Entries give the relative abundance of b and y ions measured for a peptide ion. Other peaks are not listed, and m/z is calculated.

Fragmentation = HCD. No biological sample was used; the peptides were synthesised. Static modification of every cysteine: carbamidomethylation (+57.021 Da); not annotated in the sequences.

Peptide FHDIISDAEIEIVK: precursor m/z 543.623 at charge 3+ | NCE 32
[147.113] 29 [y1]
[246.181] 36 [y2]
[285.135] 37 [b2]
[301.200] 7 [y5²⁺]
[313.668] 2 [b5²⁺]
[357.184] 7 [b6²⁺]
[359.265] 27 [y3]
[400.162] 77 [b3]
[401.239] 2 [y7²⁺]
[414.698] 6 [b7²⁺]
[450.217] 3 [b8²⁺]
[488.308] 49 [y4]
[513.246] 100 [b4]
[514.738] 2 [b9²⁺]
[601.392] 92 [y5]
[626.330] 47 [b5]
[713.362] 8 [b6]
[730.435] 65 [y6]
[801.472] 33 [y7]
[828.389] 37 [b7]
[899.426] 19 [b8]
[916.499] 15 [y8]
[1003.531] 16 [y9]
[1028.468] 14 [b9]
[1141.552] 1 [b10]
[1270.595] 3 [b11]

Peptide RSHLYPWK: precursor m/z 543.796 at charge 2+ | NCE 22
[147.113] 22 [y1]
[329.177] 10 [b5²⁺]
[333.192] 4 [y2]
[377.703] 10 [b6²⁺]
[381.199] 4 [b3]
[430.245] 71 [y3]
[470.743] 9 [b7²⁺]
[494.283] 19 [b4]
[593.308] 13 [y4]
[657.347] 100 [b5]
[754.399] 4 [b6]
[940.479] 30 [b7]

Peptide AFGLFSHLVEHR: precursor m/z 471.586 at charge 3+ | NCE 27
[175.119] 3 [y1]
[219.113] 9 [b2]
[276.134] 4 [b3]
[312.178] 6 [y2]
[327.190] 1 [y5²⁺]
[389.218] 1 [b4]
[395.720] 5 [y6²⁺]
[439.236] 7 [y7²⁺]
[441.220] 4 [y3]
[512.770] 17 [y8²⁺]
[540.289] 7 [y4]
[569.312] 8 [y9²⁺]
[597.823] 100 [y10²⁺]
[653.373] 6 [y5]
[671.357] 13 [y11²⁺]
[790.432] 3 [y6]
[877.464] 4 [y7]
[1024.532] 2 [y8]

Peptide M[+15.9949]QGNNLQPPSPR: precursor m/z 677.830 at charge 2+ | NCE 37
[175.119] 3 [y1]
[272.172] 8 [y2]
[276.101] 10 [b2]
[333.123] 3 [b3]
[341.188] 1 [y6²⁺]
[359.204] 3 [y3]
[447.166] 2 [b4]
[456.257] 9 [y4]
[553.309] 100 [y5]
[561.209] 2 [b5]
[674.293] 3 [b6]
[681.368] 16 [y6]
[794.452] 11 [y7]
[908.495] 9 [y8]
[1022.538] 8 [y9]
[1079.559] 25 [y10]
[1207.618] 2 [y11]

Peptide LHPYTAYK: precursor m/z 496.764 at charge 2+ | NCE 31
[147.113] 16 [y1]
[251.150] 96 [b2]
[310.176] 4 [y2]
[371.692] 3 [y6²⁺]
[381.213] 7 [y3]
[440.222] 22 [y7²⁺]
[482.261] 9 [y4]
[612.314] 2 [b5]
[645.324] 6 [y5]
[683.351] 3 [b6]
[742.377] 100 [y6]

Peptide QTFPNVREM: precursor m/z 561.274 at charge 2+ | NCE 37
[150.058] 3 [y1]
[230.114] 8 [b2]
[373.187] 17 [y6²⁺]
[377.182] 1 [b3]
[435.202] 8 [y3]
[446.721] 1 [y7²⁺]
[486.749] 3 [b8²⁺]
[534.270] 11 [y4]
[648.313] 25 [y5]
[745.366] 100 [y6]
[892.435] 34 [y7]
[993.482] 6 [y8]